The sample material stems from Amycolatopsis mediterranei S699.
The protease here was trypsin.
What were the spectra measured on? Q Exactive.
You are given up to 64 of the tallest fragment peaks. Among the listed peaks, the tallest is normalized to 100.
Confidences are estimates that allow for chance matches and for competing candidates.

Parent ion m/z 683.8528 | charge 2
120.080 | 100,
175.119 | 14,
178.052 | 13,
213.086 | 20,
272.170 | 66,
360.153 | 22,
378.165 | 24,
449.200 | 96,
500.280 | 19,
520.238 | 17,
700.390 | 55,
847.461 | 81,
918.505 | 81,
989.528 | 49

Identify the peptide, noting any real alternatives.
(ac)-TSFAAFTVVEPR
P(correct): 0.99

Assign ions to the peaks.
175.119 = y1 +R; 272.170 = y2 +P; 500.280 = y4 +VE; 700.390 = y6 +TV; 847.461 = y7 +F; 918.505 = y8 +A; 989.528 = y9 +A; 378.165 = b3 +(ac)-TSF; 449.200 = b4 +A; 520.238 = b5 +A; 213.086 = b2-H2O; 360.153 = b3-H2O; 120.080 = imm F

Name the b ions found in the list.
b3, b4 and b5.